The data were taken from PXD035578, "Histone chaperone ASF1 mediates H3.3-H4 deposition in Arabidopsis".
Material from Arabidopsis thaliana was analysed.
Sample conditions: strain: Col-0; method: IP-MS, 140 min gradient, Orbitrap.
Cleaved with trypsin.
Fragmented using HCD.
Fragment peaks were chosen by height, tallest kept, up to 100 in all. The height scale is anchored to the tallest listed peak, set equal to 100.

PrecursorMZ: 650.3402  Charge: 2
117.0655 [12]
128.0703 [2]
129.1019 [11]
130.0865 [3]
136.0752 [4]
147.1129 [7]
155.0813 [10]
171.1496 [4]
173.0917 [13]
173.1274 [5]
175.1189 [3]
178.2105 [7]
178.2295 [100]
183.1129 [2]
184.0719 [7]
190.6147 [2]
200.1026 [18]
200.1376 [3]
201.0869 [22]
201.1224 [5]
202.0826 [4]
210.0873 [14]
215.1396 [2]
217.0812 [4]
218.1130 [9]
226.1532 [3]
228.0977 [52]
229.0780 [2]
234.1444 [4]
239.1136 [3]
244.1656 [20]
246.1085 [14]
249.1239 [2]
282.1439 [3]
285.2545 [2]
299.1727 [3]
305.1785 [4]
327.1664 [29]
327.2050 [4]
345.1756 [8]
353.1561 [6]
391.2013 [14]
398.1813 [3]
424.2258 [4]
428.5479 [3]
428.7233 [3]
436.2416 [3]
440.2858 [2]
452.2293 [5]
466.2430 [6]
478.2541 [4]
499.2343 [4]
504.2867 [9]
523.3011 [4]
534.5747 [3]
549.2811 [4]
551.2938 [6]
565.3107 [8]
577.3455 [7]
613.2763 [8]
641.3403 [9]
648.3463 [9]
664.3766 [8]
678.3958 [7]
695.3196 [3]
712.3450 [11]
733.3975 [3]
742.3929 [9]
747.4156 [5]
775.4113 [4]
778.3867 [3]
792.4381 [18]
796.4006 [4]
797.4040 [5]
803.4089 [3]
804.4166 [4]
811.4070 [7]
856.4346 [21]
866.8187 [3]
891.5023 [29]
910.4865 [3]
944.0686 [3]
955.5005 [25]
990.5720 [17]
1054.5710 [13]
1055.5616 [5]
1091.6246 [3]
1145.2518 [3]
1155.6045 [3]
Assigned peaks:
mz,ion
117.0655,a1
129.1019,y1-H2O
130.0865,y1-NH3
147.1129,y1
218.1130,a2
226.1532,y2-H2O
228.0977,b2-H2O
244.1656,y2
246.1085,b2
327.1664,b3-H2O
327.2050,y3-CH4SO
345.1756,b3
353.1561,int(NTH)
391.2013,y3
428.7233,y7++
440.2858,y4-CH4SO
466.2430,int(NTHL)
478.2541,y8++
499.2343,int(THLM[Oxidation])
504.2867,y4
577.3455,y5-CH4SO
641.3403,y5
678.3958,y6-CH4SO
742.3929,y6
778.3867,b7-H2O
792.4381,y7-CH4SO
796.4006,b7
856.4346,y7
891.5023,y8-CH4SO
955.5005,y8
990.5720,y9-CH4SO
1054.5710,y9
1091.6246,y10-CH4SO
1155.6045,y10
First choice: [Carbamidomethyl]-STVVNTHLM[Oxidation]PK, 0.85; else another sequence or form, 0.15
Error: +0.4 ppm
Matched intensity: 50%
Backbone bonds with an ion: 10 of 10
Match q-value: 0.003
Precursor neutral mass: 1298.666 Da
Order taken from the database: none